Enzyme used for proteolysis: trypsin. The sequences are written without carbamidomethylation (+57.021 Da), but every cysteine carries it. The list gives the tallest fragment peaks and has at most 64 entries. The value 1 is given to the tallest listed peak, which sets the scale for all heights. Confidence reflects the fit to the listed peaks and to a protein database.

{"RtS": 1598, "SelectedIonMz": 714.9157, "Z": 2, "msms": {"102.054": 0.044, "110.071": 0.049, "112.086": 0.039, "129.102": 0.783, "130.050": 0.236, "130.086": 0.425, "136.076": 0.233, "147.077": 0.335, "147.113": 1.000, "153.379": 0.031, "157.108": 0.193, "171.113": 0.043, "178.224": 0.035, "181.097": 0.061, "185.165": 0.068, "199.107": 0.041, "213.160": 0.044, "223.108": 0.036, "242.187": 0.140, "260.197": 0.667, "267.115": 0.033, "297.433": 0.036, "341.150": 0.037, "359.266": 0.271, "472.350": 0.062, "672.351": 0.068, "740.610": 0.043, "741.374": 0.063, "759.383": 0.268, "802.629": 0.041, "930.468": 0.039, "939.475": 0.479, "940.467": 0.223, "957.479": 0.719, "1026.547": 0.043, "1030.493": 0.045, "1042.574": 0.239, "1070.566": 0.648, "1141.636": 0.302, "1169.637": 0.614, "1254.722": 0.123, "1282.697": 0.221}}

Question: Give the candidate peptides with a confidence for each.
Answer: RPLSSMSPTIVLK (0.99)

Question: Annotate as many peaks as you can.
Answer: 112.086: imm(R-NH3), 129.102: y1-H2O, 130.086: y1-NH3, 147.113: y1, 171.113: int PT-CO, 181.097: int PT-H2O, 185.165: int IV-CO, 199.107: int PT, 213.160: int IV, 242.187: y2-H2O, 260.197: y2, 359.266: y3, 472.350: y4, 672.351: b6, 741.374: b7-H2O, 759.383: b7, 939.475: b9-H2O, 957.479: b9, 1042.574: a10, 1070.566: b10, 1141.636: a11, 1169.637: b11, 1254.722: y12-H2O

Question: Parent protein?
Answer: Glutathione hydrolase proenzyme (B0X56_08960, A0ABD6QUN9, Helicobacter pylori), residues 448 to 460; it is shared, with other genes numbering 17.

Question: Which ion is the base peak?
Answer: What appears at m/z 147.113 is y1, namely the last residue (K), charge 1+.

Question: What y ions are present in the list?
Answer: y1, y2, y3 and y4.

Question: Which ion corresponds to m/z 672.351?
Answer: Assignment for m/z 672.351: b6, i.e. the first 6 residues (RPLSSM), charge 1+.